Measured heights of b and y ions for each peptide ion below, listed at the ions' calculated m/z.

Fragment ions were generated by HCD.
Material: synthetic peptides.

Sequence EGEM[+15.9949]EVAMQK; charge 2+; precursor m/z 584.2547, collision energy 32
147.1128 337 y1
187.0713 109 b2
275.1714 329 y2
316.1139 69 b3
406.2119 492 y3
426.7013 112 y7(2+)
463.1493 26 b4
477.2490 999 y4
576.3174 431 y5
592.1919 37 b5
691.2603 25 b6
705.3600 496 y6
762.2974 22 b7
852.3954 197 y7
981.4380 42 y8
1038.4595 29 y9

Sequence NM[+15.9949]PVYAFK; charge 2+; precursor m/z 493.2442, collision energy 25
147.1128 85 y1
262.0856 529 b2
294.1812 47 y2
362.7050 65 y6(2+)
365.2183 35 y3
436.2227 88 y7(2+)
528.2817 107 y4
627.3501 53 y5
724.4028 999 y6
871.4382 19 y7

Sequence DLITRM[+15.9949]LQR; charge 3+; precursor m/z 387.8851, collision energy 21
175.1190 6 y1
229.1183 90 b2
303.1775 7 y2
342.2024 5 b3
360.2027 20 y5(2+)
410.7265 342 y6(2+)
416.2616 6 y3
443.2500 1 b4
467.2686 999 y7(2+)
523.8106 11 y8(2+)
563.2970 6 y4

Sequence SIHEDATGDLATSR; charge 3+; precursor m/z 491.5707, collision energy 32
175.1190 94 y1
182.1030 4 y3(2+)
201.1234 73 b2
217.6215 8 y4(2+)
262.1510 88 y2
274.1635 20 y5(2+)
291.6295 9 b5(2+)
327.1481 3 b6(2+)
338.1823 119 b3
363.1987 556 y3
377.6719 26 b7(2+)
406.1827 11 b8(2+)
434.2358 999 y4
463.6961 52 b9(2+)
467.2249 82 b4
520.2382 3 b10(2+)
547.3198 232 y5
582.2518 145 b5
653.2889 203 b6
662.3468 89 y6
719.3682 150 y7
754.3366 63 b7
811.3581 36 b8
820.4159 10 y8
926.3850 363 b9
1039.4691 25 b10

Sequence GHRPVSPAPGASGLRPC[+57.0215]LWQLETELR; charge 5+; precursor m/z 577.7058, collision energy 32
175.1190 248 y1
195.0876 53 b2
288.2030 296 y2
317.6746 155 b6(2+)
351.1888 108 b3
366.2010 163 b7(2+)
401.7196 524 b8(2+)
417.2456 114 y3
450.2459 158 b9(2+)
478.7567 244 b10(2+)
514.2752 221 b11(2+)
518.2933 651 y4
547.3099 50 b5
557.7913 57 b12(2+)
566.6266 201 b17(3+)
586.3020 85 b13(2+)
604.3213 110 b18(3+)
634.3420 232 b6
647.3359 848 y5
666.3477 47 b19(3+)
720.8946 144 b15(2+)
760.4199 855 y6
802.4318 999 b8
849.4363 219 b17(2+)
888.4785 268 y7
905.9783 437 b18(2+)
929.4857 60 y15(2+)
956.5061 66 b10
999.0179 152 b19(2+)
1063.0472 77 b20(2+)

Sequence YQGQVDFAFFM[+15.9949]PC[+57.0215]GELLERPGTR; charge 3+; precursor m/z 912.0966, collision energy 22
175.1190 38 y1
292.1292 791 b2
293.6746 58 y5(2+)
349.1506 96 b3
477.2092 211 b4
576.2776 211 b5
691.3046 95 b6
692.8537 141 y12(2+)
766.3714 162 y13(2+)
838.3730 70 b7
839.9056 152 y14(2+)
909.4101 42 b8
948.9584 260 y16(2+)
1022.4926 232 y17(2+)
1080.0061 632 y18(2+)
1129.5403 408 y19(2+)
1193.5696 72 y20(2+)
1222.0803 999 y21(2+)

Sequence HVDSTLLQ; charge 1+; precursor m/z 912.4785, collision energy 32
147.0764 72 y1
237.1346 999 b2
260.1605 155 y2
352.1616 498 b3
373.2445 17 y3
439.1936 218 b4
540.2413 339 b5
653.3253 779 b6
766.4094 478 b7

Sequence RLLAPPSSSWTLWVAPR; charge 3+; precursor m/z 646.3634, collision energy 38
175.1190 282 y1
270.1924 24 b2
272.1717 341 y2
276.1868 100 b5(2+)
324.7132 15 b6(2+)
343.2088 405 y3
368.2292 32 b7(2+)
383.2765 81 b3
442.2773 593 y4
454.3136 868 b4
551.3664 72 b5
598.8248 31 b11(2+)
628.3566 999 y5
735.4512 148 b7
741.4406 461 y6
748.4064 45 b13(2+)
822.4832 112 b8
842.4883 505 y7
909.5153 334 b9
1028.5676 122 y8
1095.5946 55 b10
1115.5996 42 y9
1196.6422 68 b11
1202.6317 18 y10
1289.6637 16 y11
1309.7263 80 b12

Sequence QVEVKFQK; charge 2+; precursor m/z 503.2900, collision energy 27
147.1128 228 y1
228.1343 209 b2
275.1714 95 y2
325.2052 117 y5(2+)
357.1768 62 b3
389.7265 77 y6(2+)
422.2398 306 y3
430.2372 159 b7(2+)
439.2607 69 y7(2+)
456.2453 33 b4
550.3348 446 y4
649.4032 320 y5
731.4086 53 b6
778.4457 999 y6
859.4672 86 b7
877.5142 113 y7

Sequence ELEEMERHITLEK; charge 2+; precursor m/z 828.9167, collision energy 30
147.1128 309 y1
243.1339 181 b2
276.1554 361 y2
389.2395 306 y3
490.2871 732 y4
501.2191 83 b4
527.7347 188 b8(2+)
584.2768 194 b9(2+)
603.3712 153 y5
634.8006 602 b10(2+)
643.3321 116 y10(2+)
691.3427 388 b11(2+)
707.8534 226 y11(2+)
740.4301 119 y6
755.8640 999 b12(2+)
764.3954 225 y12(2+)
896.5312 133 y7
917.4033 214 b7
1025.5739 137 y8
1054.4623 284 b8
1156.6143 146 y9
1167.5463 387 b9
1268.5940 345 b10
1285.6569 159 y10
1381.6780 193 b11
1414.6995 106 y11
1510.7206 206 b12

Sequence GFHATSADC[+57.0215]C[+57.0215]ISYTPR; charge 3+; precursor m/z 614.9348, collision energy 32
175.1190 127 y1
205.0972 16 b2
272.1717 167 y2
312.1610 17 y5(2+)
342.1561 100 b3
373.2194 117 y3
394.1721 144 b8(2+)
413.1932 63 b4
474.1874 63 b9(2+)
514.2408 80 b5
536.2827 245 y4
601.2729 52 b6
623.3148 999 y5
672.3100 72 b7
736.3988 282 y6
787.3369 171 b8
896.4294 92 y7
947.3676 68 b9
1107.3982 70 b10

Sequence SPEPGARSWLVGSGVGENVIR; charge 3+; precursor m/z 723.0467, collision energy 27
175.1190 68 y1
185.0921 188 b2
288.2030 19 y2
314.1347 226 b3
387.2714 14 y3
393.7271 25 y7(2+)
422.2378 18 y8(2+)
465.7538 10 y9(2+)
484.7329 45 b9(2+)
494.2645 18 y10(2+)
501.3144 46 y4
541.2749 146 b10(2+)
543.7988 46 y11(2+)
590.8091 106 b11(2+)
619.3198 53 b12(2+)
630.3569 50 y5
662.8359 33 b13(2+)
687.3784 427 y6
691.3466 50 b14(2+)
695.3471 20 b7
740.8808 31 b15(2+)
782.3792 16 b8
786.4468 103 y7
843.4683 164 y8
850.4656 22 y16(2+)
878.9763 44 y17(2+)
927.5027 999 y18(2+)
930.5003 128 y9
940.4685 11 b19(2+)
968.4584 51 b9
987.5218 428 y10
992.0240 147 y19(2+)
1081.5425 141 b10
1086.5902 112 y11
1180.6110 55 b11
1199.6743 11 y12
1237.6324 28 b12
1381.6859 24 b14

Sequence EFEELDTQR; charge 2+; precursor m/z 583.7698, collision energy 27
175.1190 94 y1
277.1183 190 b2
303.1775 94 y2
316.6718 38 y5(2+)
381.1931 9 y6(2+)
404.2252 356 y3
406.1609 75 b3
445.7143 23 y7(2+)
519.2485 999 y8(2+)
519.2521 999 y4
535.2035 35 b4
632.3362 772 y5
648.2875 11 b5
761.3788 620 y6
763.3145 3 b6
890.4214 593 y7
1037.4899 19 y8